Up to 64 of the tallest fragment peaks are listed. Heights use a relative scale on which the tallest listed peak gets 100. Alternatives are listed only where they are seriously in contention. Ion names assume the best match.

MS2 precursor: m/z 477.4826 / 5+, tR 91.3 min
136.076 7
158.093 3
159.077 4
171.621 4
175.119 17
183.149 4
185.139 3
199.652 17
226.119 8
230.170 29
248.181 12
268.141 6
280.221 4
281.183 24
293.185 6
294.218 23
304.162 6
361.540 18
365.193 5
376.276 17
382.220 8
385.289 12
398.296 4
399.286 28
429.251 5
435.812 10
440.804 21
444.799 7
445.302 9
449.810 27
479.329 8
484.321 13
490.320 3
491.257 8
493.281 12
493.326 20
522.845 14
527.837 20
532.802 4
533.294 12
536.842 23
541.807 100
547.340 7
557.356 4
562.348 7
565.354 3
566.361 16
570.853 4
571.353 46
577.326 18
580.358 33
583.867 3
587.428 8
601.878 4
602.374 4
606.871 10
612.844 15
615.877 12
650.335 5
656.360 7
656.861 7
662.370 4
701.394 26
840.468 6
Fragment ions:
- 175.119: y(1)
- 491.257: y(4)
- 701.394: y(6)
- 429.251: y(7)++
- 493.281: y(8)++
- 541.807: y(9)++
- 361.540: y(9)+++
- 577.326: y(10)++
- 612.844: y(11)++
- 656.360: y(12)++
- 587.428: b(1)
- 294.218: b(1)++
- 399.286: b(3)++
- 449.810: b(4)++
- 493.326: b(5)++
- 536.842: b(6)++
- 580.358: b(7)++
- 615.877: b(8)++
- 158.093: y(1)-NH3
- 840.468: y(7)-NH3
- 532.802: y(9)-H2O++
- 533.294: y(9)-NH3++
- 440.804: b(4)-H2O++
- 484.321: b(5)-H2O++
- 527.837: b(6)-H2O++
- 571.353: b(7)-H2O++
- 606.871: b(8)-H2O++
- 159.077: SA internal
- 226.119: PQ internal
- 382.220: PQR internal
- 230.170: intact tag
- 656.861: y(12)++ isotope
Interpretation: [TMT6plex]-K[TMT6plex]PLTSSSAAPQRPISTQR
Confidence: near certain, 99%
PTMs: a TMT 6/10/11-plex tag on the N-terminus and a TMT 6/10/11-plex tag on K1
Formula: C97[13C]8H181N29[15N]2O31
Calculated mass: 2382.3749 Da
Precursor mass error: +0.7 ppm
Matched intensity: 71%
Backbone bonds with an ion: 13 of 17
From protein: Microtubule-associated protein RP/EB family member 1 (MAPRE1, Q15691)
Location: 151-168
Organism: Homo sapiens
Residues whose order the peaks leave open: P2-L3, P13-I14, S15-Q17

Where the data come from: The origin of the sample is Homo sapiens. The sample: material: lung tissue; clinical group: never-smoker lung adenocarcinoma without EGFR or ALK alteration; extract: tryptic peptides, high-pH reversed-phase fraction, global proteome; fraction: 20. The digest was prepared with trypsin. Measured on Q Exactive (HCD).